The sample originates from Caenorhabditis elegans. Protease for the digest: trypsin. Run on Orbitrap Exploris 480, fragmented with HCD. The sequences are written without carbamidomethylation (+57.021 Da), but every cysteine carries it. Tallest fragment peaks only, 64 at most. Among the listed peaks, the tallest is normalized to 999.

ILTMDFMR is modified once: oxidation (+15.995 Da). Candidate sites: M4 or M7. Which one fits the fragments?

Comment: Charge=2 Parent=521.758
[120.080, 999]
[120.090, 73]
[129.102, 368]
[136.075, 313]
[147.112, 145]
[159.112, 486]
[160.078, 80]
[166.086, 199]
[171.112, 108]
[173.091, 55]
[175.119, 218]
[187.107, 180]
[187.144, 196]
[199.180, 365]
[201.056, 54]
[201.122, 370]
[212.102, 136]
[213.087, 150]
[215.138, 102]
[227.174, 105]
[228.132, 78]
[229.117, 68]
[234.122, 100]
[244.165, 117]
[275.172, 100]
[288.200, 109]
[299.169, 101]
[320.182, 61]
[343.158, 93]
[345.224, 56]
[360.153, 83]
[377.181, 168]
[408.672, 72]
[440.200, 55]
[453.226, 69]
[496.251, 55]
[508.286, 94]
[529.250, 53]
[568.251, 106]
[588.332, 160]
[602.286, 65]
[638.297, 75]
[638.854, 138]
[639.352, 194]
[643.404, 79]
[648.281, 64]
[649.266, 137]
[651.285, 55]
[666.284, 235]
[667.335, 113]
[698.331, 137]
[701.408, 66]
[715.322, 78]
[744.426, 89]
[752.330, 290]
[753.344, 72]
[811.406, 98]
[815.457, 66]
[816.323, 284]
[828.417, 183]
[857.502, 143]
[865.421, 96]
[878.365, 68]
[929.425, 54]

A fit to y3 at 453.226 and y4 at 568.251 is obtained with M4 and not with M7. With the modification at M4, the peptide reads ILTM[+15.9949]DFMR.

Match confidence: 0.95
Peak annotations: 120.080 [imm(F)], 175.119 [y1], 199.180 [a2], 227.174 [b2], 408.672 [y6(2+)], 453.226 [y3], 568.251 [y4], 651.285 [y5-CH4SO], 816.323 [y6], 865.421 [y7-CH4SO], 929.425 [y7]